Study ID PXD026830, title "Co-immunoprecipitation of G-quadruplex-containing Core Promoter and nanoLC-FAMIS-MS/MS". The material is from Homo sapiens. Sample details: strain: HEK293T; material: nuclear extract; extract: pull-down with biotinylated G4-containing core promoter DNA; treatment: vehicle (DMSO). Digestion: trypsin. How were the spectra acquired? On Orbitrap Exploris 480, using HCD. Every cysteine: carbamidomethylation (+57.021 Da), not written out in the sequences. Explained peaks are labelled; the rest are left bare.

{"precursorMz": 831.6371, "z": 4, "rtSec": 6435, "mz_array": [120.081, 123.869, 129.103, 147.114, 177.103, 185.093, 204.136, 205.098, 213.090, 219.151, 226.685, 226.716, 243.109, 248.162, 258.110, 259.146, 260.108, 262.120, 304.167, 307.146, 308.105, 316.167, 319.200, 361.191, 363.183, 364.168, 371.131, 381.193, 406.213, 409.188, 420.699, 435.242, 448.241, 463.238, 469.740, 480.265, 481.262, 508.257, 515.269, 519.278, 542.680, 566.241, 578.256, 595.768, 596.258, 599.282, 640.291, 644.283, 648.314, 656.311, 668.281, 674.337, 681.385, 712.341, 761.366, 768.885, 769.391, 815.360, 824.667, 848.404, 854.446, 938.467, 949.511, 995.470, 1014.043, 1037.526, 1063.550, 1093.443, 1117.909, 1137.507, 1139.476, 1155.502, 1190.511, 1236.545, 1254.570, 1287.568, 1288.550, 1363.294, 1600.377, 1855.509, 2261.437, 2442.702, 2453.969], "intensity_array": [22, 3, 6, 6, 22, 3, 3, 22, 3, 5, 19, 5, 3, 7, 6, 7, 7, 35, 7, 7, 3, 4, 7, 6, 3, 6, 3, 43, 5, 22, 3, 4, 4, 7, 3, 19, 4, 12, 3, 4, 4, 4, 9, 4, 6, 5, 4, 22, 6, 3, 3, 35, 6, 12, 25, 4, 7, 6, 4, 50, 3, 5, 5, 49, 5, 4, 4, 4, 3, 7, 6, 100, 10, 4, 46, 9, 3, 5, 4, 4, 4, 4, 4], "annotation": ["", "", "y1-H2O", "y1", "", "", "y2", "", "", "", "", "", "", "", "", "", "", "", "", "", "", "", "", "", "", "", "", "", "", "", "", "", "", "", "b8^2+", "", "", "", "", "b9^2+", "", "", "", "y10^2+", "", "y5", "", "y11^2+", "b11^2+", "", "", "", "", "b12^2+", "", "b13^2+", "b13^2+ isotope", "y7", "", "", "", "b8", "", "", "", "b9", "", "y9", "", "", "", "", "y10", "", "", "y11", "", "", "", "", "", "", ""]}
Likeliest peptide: KDIDHETVVEEQIIGENSPPDYSEYMTGK, probability 0.90
Molecular formula: C143H219N35O54S | Calculated mass: 3322.5187 Da | Intensity explained: 14% | Bond coverage: 12 of 28 | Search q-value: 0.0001 | From protein: Transcriptional repressor protein YY1 (YY1, P25490) | Organism: Homo sapiens | Observed mass: 3322.519 Da
Further peaks fit a co-eluting peptide: GFGFVCFSSPEEATK, charge 2, m/z 831.88; its peaks: b2 205.098, y2 248.162, b3 262.120, y3 319.200, b4 409.188, y4 448.241, b5 508.257, y6 674.337, y7 761.366, y8 848.404, y9 995.470, y10 1155.502, y11 1254.570